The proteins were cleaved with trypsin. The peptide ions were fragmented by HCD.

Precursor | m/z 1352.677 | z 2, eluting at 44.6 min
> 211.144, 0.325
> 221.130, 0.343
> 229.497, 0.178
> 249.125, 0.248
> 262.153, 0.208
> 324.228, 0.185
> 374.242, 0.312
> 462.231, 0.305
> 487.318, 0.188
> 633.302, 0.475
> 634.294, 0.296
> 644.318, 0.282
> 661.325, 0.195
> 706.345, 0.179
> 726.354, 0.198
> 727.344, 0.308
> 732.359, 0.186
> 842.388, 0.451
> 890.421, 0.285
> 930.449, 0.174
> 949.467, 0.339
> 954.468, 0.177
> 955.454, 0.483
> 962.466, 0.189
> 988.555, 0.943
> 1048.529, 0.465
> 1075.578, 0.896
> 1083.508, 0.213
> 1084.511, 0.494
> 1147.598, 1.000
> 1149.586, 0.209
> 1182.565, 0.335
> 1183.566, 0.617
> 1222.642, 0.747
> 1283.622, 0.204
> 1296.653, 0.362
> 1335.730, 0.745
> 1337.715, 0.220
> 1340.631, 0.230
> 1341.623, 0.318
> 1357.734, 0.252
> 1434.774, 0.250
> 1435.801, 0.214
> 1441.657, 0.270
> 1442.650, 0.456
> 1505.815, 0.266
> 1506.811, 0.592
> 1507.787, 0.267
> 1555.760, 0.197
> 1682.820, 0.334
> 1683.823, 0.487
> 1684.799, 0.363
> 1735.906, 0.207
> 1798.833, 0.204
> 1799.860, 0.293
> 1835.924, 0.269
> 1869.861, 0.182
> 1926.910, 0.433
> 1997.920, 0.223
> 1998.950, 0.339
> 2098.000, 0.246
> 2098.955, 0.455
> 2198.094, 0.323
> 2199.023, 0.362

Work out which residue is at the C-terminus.
K, lysine.

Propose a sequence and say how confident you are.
{"TFLGTGEYTNDAVIFSPFEQINIK": "near certain"}

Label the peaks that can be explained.
374.242: y3, 487.318: y4, 988.555: y8, 1075.578: y9, 1222.642: y10, 1335.730: y11, 1434.774: y12, 1505.815: y13, 1835.924: y16, 249.125: b2, 706.345: b7, 1084.511: b10, 221.130: a2

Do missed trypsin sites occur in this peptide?
No missed sites.

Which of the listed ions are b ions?
b2, b7 and b10.

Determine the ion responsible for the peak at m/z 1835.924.
m/z 1835.924 is y16: the last 16 residues (TNDAVIFSPFEQINIK), charge 1+.